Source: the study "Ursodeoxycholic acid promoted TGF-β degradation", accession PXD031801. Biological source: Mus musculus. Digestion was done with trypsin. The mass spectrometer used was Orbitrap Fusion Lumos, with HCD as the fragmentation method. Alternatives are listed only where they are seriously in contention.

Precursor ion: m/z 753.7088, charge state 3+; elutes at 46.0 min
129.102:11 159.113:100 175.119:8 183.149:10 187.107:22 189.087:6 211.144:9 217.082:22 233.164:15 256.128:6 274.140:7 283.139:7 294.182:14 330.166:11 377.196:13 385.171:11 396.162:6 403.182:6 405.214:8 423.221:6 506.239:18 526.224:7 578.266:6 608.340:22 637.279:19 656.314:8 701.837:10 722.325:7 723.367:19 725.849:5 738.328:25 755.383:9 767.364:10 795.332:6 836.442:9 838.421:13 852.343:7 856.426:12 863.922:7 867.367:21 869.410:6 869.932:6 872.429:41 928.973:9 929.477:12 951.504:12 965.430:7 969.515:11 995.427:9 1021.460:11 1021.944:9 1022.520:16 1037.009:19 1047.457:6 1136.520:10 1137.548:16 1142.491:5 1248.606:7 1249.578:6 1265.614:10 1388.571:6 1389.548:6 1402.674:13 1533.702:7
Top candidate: SVSELPIMHQDWLN(deam)GKEFK
Confidence: very high
Elemental formula: C102H155N25O31S; Mass error: +0.2 ppm; Matched intensity: 60%; Measured neutral mass: 2258.105 Da
Interpreted peaks:
* 129.10 = y_1-H2O
* 159.11 = a_2
* 183.15 = int. LP-CO
* 187.11 = b_2
* 189.09 = int. SE-CO
* 211.14 = int. LP
* 217.08 = int. SE
* 256.13 = b_3-H2O
* 274.14 = b_3
* 294.18 = y_2
* 330.17 = int. SEL
* 385.17 = b_4-H2O
* 403.18 = b_4
* 405.21 = y_3-H2O
* 423.22 = y_3
* 608.34 = y_5
* 701.84 = y_11++
* 722.33 = int. PIMHQD
* 723.37 = y_6
* 767.36 = y_12++
* 836.44 = y_7
* 863.92 = y_14-NH3++
* 872.43 = y_14++
* 928.97 = y_15++
* 929.48 = y_15++ iso1
* 1022.52 = y_8
* 1037.01 = y_17++
* 1137.55 = y_9
* 1265.61 = y_10
* 1402.67 = y_11
* 1533.70 = y_12